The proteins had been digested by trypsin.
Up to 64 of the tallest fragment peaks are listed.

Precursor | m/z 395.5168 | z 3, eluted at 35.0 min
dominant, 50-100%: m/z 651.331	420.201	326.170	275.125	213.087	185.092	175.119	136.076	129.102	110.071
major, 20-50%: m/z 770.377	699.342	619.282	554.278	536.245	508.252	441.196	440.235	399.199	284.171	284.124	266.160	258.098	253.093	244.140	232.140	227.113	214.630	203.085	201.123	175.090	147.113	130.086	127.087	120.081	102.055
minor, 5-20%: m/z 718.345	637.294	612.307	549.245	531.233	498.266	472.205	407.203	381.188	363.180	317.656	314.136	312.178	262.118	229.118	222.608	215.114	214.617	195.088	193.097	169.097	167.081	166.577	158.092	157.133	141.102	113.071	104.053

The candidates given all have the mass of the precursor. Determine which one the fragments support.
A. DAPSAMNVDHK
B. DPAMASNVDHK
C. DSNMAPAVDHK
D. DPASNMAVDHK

B

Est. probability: 99%
Marked peaks: immonium M at 104.053, immonium H at 110.071, y1-H2O at 129.102, y1-NH3 at 130.086, y1 at 147.113, a2 at 185.092, b2 at 213.087, y2-H2O at 266.160, b3 at 284.124, y2 at 284.171, y3-H2O at 381.188, y3 at 399.199, y4 at 498.266, y5 at 612.307, y6 at 699.342, y7 at 770.377